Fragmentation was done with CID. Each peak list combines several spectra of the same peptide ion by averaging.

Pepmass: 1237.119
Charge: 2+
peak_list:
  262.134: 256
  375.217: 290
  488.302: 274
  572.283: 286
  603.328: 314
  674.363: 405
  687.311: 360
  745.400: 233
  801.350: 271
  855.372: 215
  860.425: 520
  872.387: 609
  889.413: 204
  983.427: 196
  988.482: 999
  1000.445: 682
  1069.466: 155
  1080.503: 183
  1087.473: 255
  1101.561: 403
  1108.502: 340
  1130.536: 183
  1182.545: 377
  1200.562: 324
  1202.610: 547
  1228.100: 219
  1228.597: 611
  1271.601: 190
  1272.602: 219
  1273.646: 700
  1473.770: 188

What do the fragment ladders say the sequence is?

The neutral mass is 2472.223 Da for the 2+ precursor at m/z 1237.119.

y ladder, starting at 19.018 for water plus a proton, read from the C-terminus:
y2 262.134: +243.116 = tentatively D + K, or G + W, or R + S, order unknown
y3 375.217: +113.083 = L/I
y4 488.302: +113.085 = L/I
y5 603.328: +115.026 = D
y6 674.363: +71.035 = A
y7 745.400: +71.037 = A
y8 860.425: +115.025 = D
y9 988.482: +128.057 = Q
y10 1101.561: +113.079 = L/I
y11 1202.610: +101.049 = T
y12 1273.646: +71.036 = A
y14 1473.770: +200.124 = tentatively L/I + S, or T + V, order unknown
Difference between MH+ and the last y ion: 999.46 = unidentified residues

The b series goes from the N-terminus, and its starting value is a proton (1.007):
b 572.283: +571.276 = unidentified residues
b 687.311: +115.028 = D
b 801.350: +114.039 = N
b 872.387: +71.037 = A
b 1000.445: +128.058 = Q
b 1087.473: +87.028 = S
b 1200.562: +113.089 = L/I
b 1271.601: +71.039 = A

Reading, N- to C-terminus: [571.276]DNAQSLATLQDAADLL[243.116] (unresolved stretches are given as masses). L stands for leucine or isoleucine, which have the same mass.

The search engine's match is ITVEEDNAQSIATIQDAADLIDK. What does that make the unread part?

ITVEE accounts for the 571.276 gap (calc. 571.285).
DK accounts for the 243.116 gap (calc. 243.122).
Total: 2472.223 Da calculated, 2472.223 Da from the precursor.

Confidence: secure, 99%
Peak labels: 988.482 is y9; 1273.646 is y12; 1000.445 is b9; 1228.597 is prec-NH3 2+; 872.387 is b8; 1202.610 is y11; 860.425 is y8; 674.363 is y6; 1101.561 is y10; 1182.545 is b11-H2O; 687.311 is b6; 1200.562 is b11; 603.328 is y5; 375.217 is y3; 572.283 is b5; 488.302 is y4; 801.350 is b7; 262.134 is y2; 1087.473 is b10; 745.400 is y7; 1272.602 is b12 isotope; 1228.100 is prec-H2O 2+; 983.427 is b9-NH3; 1271.601 is b12; 1473.770 is y14; 1080.503 is y20 2+; 1069.466 is b10-H2O